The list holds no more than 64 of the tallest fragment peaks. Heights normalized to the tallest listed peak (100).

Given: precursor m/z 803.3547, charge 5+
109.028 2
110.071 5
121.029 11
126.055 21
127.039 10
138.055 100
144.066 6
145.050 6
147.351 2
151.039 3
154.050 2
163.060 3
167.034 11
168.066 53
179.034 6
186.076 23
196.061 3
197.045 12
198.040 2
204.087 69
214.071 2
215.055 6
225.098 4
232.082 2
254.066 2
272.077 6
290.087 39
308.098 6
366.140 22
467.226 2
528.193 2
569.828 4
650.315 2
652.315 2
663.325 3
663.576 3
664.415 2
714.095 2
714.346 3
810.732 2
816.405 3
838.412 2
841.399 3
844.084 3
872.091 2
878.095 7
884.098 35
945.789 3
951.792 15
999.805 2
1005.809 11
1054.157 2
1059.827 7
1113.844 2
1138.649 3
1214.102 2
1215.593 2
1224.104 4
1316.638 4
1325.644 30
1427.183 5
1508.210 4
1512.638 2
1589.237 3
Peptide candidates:
* HSIEHFNN[Glycan:HexNAc3Hex4NeuGc1]NTDHSHLFTLRK with an M+1 precursor - 90%
Molecular formula: C166H255N39O76 | Calculated mass: 4010.7288 Da | Explained intensity: 76% | Measured neutral mass: 4011.737 Da (M+1 peak)
Explained peaks:
  110.071 H immonium
  138.055 HexNAc fragment
  144.066 HexNAc fragment
  168.066 HexNAc-2H2O
  186.076 HexNAc-H2O
  204.087 HexNAc
  225.098 b2
  290.087 NeuGc-H2O
  308.098 NeuGc
  366.140 HexHexNAc
  467.226 b4
  528.193 Hex2HexNAc
  569.828 y9++
  663.325 Y1++++
  663.576 Y1++++ M+1
  664.415 y5
  714.095 Y2++++
  714.346 Y2++++ M+1
  816.405 Y0+++
  884.098 Y1+++
  951.792 Y2+++
  1005.809 Y3+++
  1059.827 Y4+++
  1113.844 Y5+++
  1138.649 y9
  1224.104 Y0++
  1325.644 Y1++
  1427.183 Y2++
  1508.210 Y3++
  1589.237 Y4++

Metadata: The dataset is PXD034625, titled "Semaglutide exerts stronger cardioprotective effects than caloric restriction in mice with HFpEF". Origin (species): Mus musculus. Proteins from plasma digested with trypsin, peptides fractionated offline (Dionex Ultimate 3000), separated by Easy-nLC 1200 and measured on Orbitrap Exploris 480 or Q Exactive HF; DDA library runs, DIA for samples. Sample conditions: material: blood plasma. Proteolysis: trypsin. Fragmentation = HCD.